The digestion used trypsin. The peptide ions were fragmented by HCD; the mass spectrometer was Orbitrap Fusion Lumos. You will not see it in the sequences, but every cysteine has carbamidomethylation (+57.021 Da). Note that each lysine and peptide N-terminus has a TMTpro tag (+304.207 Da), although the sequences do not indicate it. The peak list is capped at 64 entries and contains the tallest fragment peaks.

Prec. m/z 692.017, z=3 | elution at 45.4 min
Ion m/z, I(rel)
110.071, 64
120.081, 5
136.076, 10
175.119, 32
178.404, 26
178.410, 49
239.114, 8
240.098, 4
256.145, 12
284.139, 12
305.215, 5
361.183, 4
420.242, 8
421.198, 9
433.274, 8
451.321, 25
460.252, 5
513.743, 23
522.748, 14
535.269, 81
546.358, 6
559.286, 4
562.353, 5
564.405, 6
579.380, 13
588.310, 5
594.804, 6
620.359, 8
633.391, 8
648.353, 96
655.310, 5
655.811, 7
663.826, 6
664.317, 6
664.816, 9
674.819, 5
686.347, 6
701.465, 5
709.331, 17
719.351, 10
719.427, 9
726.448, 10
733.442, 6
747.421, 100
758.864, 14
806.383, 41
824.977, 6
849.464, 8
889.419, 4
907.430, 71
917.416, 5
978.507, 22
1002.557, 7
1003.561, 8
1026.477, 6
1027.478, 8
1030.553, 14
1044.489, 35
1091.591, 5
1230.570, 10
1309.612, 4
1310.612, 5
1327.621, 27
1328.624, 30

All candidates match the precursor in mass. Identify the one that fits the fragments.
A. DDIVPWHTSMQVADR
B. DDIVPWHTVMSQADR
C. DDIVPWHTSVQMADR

Option: A; peptide: DDIVPWHTSMQVADR.

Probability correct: 99%
Marked peaks: 110.071: immonium H | 175.119: y1 | 239.114: internal HT | 256.145: internal PW-CO | 284.139: internal PW | 305.215: tag ion | 361.183: y3 | 420.242: b1 | 421.198: internal PWH | 460.252: y4 | 513.743: y9-H2O²⁺ | 522.748: y9²⁺ | 535.269: b2 | 588.310: y5 | 620.359: a3 | 648.353: b3 | 655.310: y11-H2O²⁺ | 655.811: y11-H2O²⁺ 13C | 664.317: y11²⁺ | 664.816: y11²⁺ 13C | 686.347: precursor-NH3³⁺ | 719.351: y6 | 719.427: a4 | 747.421: b4 | 806.383: y7 | 889.419: y8-H2O | 907.430: y8 | 1002.557: a6 | 1003.561: a6 13C | 1026.477: y9-H2O | 1030.553: b6 | 1044.489: y9 | 1230.570: y10 | 1309.612: y11-H2O | 1310.612: y11-H2O 13C | 1327.621: y11 | 1328.624: y11 13C